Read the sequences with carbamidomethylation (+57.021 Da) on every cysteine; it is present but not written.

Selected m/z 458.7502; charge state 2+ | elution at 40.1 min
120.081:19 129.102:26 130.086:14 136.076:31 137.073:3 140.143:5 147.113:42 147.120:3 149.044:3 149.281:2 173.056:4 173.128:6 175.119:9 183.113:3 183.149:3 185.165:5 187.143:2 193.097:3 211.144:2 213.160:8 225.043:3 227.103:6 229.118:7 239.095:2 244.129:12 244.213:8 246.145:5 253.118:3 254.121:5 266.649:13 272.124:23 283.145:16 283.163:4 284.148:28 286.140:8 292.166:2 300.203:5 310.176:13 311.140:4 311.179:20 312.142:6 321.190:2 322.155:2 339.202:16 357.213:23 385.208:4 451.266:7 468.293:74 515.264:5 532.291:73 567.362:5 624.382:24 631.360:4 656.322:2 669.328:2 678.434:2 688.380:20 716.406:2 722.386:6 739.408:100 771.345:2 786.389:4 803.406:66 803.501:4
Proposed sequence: IN(deam)GVPLM(ox)R
Confidence in the match: 0.99
Modifications: deamidation on N2 and oxidation on M7
Formula: C39H69N11O12S
Theoretical neutral mass: 915.4848 Da
Error: +1.2 ppm
Intensity explained: 56%
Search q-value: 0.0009
Precursor neutral mass: 915.486 Da
Stretches of unproven order: P5-L6
Peak assignments:
mz,ion
175.119,y(1)
322.155,y(2)
532.291,y(4)
266.649,y(4)^2
631.360,y(5)
688.380,y(6)
803.406,y(7)
229.118,b(2)
286.140,b(3)
385.208,b(4)
468.293,y(4)-CH4SO
515.264,y(4)-NH3
567.362,y(5)-CH4SO
624.382,y(6)-CH4SO
739.408,y(7)-CH4SO
786.389,y(7)-NH3
357.213,a(4)
272.124,internal N(deam)GV

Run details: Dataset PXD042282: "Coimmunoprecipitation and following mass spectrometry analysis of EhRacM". organism=Entamoeba histolytica HM-1:IMSS. Sample details: strain: HM-1:IMSS; material: trophozoites; genotype: empty vector (pEhEx-HA mock); treatment: DSP crosslinking; medium: BIS medium; extract: anti-HA co-immunoprecipitation eluate. The protease here was trypsin. Measurements were performed with Orbitrap Fusion Lumos as the instrument.